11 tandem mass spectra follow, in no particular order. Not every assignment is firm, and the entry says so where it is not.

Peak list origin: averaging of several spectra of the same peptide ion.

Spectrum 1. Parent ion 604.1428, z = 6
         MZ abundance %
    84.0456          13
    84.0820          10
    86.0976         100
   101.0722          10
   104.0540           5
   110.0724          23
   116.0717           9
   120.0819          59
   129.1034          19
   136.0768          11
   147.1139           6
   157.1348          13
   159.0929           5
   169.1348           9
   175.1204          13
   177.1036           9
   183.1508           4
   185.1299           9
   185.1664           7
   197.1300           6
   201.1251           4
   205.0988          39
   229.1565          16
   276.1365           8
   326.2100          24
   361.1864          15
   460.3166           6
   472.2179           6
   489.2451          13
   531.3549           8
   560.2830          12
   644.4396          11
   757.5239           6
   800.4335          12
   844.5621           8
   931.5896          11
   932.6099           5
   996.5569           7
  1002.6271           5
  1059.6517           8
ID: LATQQSHIPAKTVEDAVKEMLEHMASTLAQGER
ID confidence: 60%
Other candidates: something else (40%)
Assigned peaks: {"immonium L/I": 86.0976, "immonium H": 110.0724, "y3": 361.1864, "y1": 175.1204, "immonium E-H2O": 84.0456, "y4": 489.2451, "a2": 157.1348, "y5": 560.2830, "immonium K-NH3": 84.0820, "immonium Q": 101.0722, "b2": 185.1299, "y4-NH3": 472.2179, "immonium M": 104.0540}

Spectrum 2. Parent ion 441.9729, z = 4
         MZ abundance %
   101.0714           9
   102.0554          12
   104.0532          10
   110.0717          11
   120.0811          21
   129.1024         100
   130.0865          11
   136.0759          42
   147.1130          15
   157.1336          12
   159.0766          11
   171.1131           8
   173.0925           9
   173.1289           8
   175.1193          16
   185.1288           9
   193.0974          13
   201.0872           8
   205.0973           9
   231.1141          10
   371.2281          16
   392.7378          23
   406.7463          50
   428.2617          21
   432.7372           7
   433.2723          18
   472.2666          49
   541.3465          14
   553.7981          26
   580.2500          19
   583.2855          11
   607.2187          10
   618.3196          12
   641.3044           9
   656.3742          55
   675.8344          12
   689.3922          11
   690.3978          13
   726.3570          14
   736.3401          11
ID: LAETDEYMAGGKRPAR
ID confidence: 99%
Intensity explained: 38% | Order taken from the database: L1-A2, G10-A15
Assigned peaks: {"y8++": 406.7463, "y9++": 472.2666, "immonium Y": 136.0759, "y10++": 553.7981, "y7++": 371.2281, "y1": 175.1193, "y13++": 726.3570, "a2": 157.1336, "y11++": 618.3196, "y12++": 675.8344, "immonium E": 102.0554, "immonium M": 104.0532, "b2": 185.1288}

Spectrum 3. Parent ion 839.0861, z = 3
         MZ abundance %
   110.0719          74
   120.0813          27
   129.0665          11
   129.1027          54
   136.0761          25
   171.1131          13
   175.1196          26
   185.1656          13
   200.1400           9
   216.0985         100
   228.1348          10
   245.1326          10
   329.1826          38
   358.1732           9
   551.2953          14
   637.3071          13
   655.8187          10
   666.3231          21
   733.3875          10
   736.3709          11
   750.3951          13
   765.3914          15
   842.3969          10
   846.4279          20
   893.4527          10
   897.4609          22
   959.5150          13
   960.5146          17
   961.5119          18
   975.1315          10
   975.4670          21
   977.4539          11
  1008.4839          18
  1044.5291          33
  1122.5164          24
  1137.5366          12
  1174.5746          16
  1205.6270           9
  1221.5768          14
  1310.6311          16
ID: KLGFTVEGELMHEFFINGQYR
ID confidence: 90%
Intensity explained: 42% | Order taken from the database: K1-L2, G3-G8, E9-M11, H12-E13, N17-Y20
Assigned peaks: {"immonium H": 110.0719, "y8": 1044.5291, "immonium F": 120.0813, "y1": 175.1196, "immonium Y": 136.0761, "y7": 897.4609, "y10": 1310.6311, "internal LG": 171.1131, "y6": 750.3951, "y5": 637.3071, "y19++": 1137.5366, "b13++": 736.3709, "y13++": 842.3969, "internal LM": 245.1326, "internal IN": 228.1348, "y10++": 655.8187, "b11": 1205.6270, "internal IN-CO": 200.1400}

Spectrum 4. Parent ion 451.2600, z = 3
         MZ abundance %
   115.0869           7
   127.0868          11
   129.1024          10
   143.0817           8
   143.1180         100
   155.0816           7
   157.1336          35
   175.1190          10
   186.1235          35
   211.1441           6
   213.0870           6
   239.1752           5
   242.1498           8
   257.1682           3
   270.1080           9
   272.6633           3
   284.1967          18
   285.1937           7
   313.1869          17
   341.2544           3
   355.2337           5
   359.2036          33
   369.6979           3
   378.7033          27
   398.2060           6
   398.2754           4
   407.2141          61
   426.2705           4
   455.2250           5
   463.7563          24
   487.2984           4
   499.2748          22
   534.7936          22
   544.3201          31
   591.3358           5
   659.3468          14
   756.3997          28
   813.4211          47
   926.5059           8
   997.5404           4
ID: LGLAALMEPIIGGP
ID confidence: 90%
Intensity explained: 33% | Order taken from the database: L1-L3, M7-P14
Assigned peaks: {"a2": 143.1180, "y8": 813.4211, "b3": 284.1967, "internal GLAA": 313.1869, "internal GLA": 242.1498, "y9": 926.5059, "y2-H2O": 155.0816, "b4": 355.2337, "a5": 398.2754, "y10": 997.5404, "b5": 426.2705}

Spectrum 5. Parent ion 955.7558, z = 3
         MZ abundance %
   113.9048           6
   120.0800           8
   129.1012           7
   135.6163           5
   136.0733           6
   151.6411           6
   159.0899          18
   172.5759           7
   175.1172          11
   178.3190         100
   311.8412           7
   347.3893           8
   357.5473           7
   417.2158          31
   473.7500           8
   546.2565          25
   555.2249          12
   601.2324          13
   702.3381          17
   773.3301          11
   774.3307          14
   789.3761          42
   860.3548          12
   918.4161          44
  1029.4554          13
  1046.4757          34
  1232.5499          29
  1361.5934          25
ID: LFM[+15.9949]M[+15.9949]FASPADM[+15.9949]TLEWQESGVEGANR
ID confidence: 99%
Intensity explained: 63% | Order taken from the database: L1-M4, F5-A6, P8-L13, G19-V20, G22-N24
Assigned peaks: {"y9": 918.4161, "y8": 789.3761, "y10": 1046.4757, "y4": 417.2158, "y11": 1232.5499, "y5": 546.2565, "y12": 1361.5934, "immonium W": 159.0899, "y7": 702.3381, "y10-NH3": 1029.4554, "b7": 860.3548, "b4": 555.2249, "b6": 773.3301, "y1": 175.1172, "immonium F": 120.0800}

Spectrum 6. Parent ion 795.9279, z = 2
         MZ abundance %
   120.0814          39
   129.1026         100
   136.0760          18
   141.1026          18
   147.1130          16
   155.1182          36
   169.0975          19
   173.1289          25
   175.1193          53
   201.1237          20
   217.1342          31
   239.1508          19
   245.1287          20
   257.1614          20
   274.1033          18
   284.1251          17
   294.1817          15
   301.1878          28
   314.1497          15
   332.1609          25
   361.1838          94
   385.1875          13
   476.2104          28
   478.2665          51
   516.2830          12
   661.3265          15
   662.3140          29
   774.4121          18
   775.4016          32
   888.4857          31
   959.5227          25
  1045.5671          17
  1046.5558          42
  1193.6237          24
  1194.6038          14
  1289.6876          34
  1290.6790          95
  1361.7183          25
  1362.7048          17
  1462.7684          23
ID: KTAPFSALLSVN[+0.9840]GER
ID confidence: 99%
Intensity explained: 65% | Order taken from the database: S10-V11, G13-E14
Assigned peaks: {"y12": 1290.6790, "y3": 361.1838, "y1": 175.1193, "y10": 1046.5558, "immonium F": 120.0814, "y7": 775.4016, "internal PF-CO": 217.1342, "y8": 888.4857, "y6": 662.3140, "y4": 476.2104, "b3": 301.1878, "y9": 959.5227, "internal LS-CO": 173.1289, "internal PFS": 332.1609, "y13": 1361.7183, "y11": 1193.6237, "y14": 1462.7684, "internal LS": 201.1237, "internal PF": 245.1287, "internal AP": 169.0975, "internal AP-CO": 141.1026, "y13 iso1": 1362.7048, "internal PFS-H2O": 314.1497, "internal PFSAL": 516.2830}

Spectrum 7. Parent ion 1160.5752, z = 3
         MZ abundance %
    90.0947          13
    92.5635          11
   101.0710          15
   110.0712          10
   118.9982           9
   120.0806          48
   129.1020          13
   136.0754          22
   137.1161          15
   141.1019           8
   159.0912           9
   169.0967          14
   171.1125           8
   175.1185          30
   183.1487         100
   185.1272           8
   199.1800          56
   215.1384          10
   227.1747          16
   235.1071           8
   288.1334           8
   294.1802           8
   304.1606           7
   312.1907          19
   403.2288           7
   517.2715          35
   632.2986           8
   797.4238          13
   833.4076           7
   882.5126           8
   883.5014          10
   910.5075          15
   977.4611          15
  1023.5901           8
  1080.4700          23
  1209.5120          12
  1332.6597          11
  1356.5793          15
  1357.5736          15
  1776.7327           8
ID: LIPITSQN[+0.9840]RIPLLQN[+0.9840]GTFDFECGSTTNNVER
ID confidence: 85%
Other candidates: something else (15%)
Intensity explained: 51% | Order taken from the database: P3-N15, G16-D19, G23-S24, T25-N27
Assigned peaks: {"a2": 199.1800, "immonium F": 120.0806, "y4": 517.2715, "y1": 175.1185, "y10": 1080.4700, "internal PIT": 312.1907, "b2": 227.1747, "y9": 977.4611, "immonium Q": 101.0710, "y12 iso1": 1357.5736, "y12": 1356.5793, "y11": 1209.5120, "internal IT": 215.1384, "y16": 1776.7327, "internal PIT-H2O": 294.1802, "y2": 304.1606, "y3": 403.2288, "y7": 833.4076}

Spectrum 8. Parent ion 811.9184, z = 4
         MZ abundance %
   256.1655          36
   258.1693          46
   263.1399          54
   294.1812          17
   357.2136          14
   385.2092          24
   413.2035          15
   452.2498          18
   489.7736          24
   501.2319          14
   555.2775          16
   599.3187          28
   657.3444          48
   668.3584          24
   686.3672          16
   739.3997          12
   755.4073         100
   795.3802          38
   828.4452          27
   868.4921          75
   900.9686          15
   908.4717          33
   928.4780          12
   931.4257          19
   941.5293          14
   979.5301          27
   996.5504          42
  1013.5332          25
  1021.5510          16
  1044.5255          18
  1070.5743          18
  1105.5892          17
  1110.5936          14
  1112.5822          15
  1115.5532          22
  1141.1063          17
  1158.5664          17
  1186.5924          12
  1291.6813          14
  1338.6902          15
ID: LGNNVSIGANAVIESGVELGDN[+0.9840]VIIGAGC[+57.0215]FVGK
ID confidence: 55%
Other candidates: LGNNVSIGAN[+0.9840]AVIESGVELGDNVIIGAGC[+57.0215]FVGK (5%); something else (40%)
Assigned peaks, taking the likeliest candidate: {"b8": 755.4073, "y8": 795.3802, "y9": 908.4717, "y10": 1021.5510, "b12": 1110.5936}

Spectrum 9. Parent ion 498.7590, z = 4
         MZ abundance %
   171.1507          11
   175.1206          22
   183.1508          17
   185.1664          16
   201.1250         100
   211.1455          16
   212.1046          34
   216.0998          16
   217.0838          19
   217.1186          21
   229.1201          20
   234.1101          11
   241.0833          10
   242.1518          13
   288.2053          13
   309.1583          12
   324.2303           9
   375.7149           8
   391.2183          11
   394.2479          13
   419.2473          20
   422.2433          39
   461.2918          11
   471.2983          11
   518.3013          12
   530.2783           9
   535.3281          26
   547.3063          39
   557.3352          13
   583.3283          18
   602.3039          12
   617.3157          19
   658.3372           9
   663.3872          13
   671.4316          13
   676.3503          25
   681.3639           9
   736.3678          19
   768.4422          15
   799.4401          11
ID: KKLSEMVEEELEQMIR
ID confidence: 90%
Intensity explained: 22% | Order taken from the database: K1-E10
Assigned peaks: {"y4": 547.3063, "y5": 676.3503, "y1": 175.1206, "y3": 419.2473, "y2": 288.2053, "b10++": 602.3039, "b7-NH3": 799.4401, "y5-H2O": 658.3372, "y4-NH3": 530.2783}

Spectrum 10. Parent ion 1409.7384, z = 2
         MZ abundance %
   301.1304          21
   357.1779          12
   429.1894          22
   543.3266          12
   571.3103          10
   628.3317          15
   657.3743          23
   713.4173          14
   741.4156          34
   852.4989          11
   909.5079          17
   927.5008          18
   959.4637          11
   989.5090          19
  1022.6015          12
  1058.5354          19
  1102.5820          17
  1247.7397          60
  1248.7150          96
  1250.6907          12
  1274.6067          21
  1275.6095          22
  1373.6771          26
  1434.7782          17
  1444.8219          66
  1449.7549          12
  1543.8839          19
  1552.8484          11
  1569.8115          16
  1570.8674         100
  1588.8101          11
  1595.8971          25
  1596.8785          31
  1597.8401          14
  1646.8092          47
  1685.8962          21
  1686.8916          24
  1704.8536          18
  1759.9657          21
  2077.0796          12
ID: LKAEEGIWMTDVPVPELGHN[+0.9840]DLLIK
ID confidence: 90%
Intensity explained: 20% | Order taken from the database: L1-E5, T10-D11, P13-V14, P15-K25
Assigned peaks: {"b7": 741.4156, "b12": 1373.6771, "b11 iso1": 1275.6095, "b11": 1274.6067, "b9": 1058.5354, "b8": 927.5008, "b14": 1569.8115, "b6": 628.3317, "a7": 713.4173, "b5": 571.3103}

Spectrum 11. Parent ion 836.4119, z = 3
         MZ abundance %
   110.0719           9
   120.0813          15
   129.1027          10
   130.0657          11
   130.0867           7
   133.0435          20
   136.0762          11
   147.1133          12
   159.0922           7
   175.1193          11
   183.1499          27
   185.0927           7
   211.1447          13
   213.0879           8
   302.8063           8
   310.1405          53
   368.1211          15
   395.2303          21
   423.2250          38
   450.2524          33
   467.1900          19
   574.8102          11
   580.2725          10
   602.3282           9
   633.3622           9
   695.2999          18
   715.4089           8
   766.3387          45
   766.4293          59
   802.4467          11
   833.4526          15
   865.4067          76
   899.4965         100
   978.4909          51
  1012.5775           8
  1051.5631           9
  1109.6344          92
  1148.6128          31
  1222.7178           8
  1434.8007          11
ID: LANGMWAVDLGAC[+57.0215]PGGWTYQLVK
ID confidence: 60%
Other candidates: something else (40%)
Assigned peaks: {"y10": 1148.6128, "immonium C(cam)": 133.0435, "y1": 147.1133, "y10++": 574.8102, "immonium Y": 136.0762, "y1-H2O": 129.1027, "y9": 1051.5631, "y5-NH3": 633.3622, "immonium W": 159.0922, "y1-NH3": 130.0867}

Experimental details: The sample comes from Escherichia coli. The spectra were recorded with HCD fragmentation.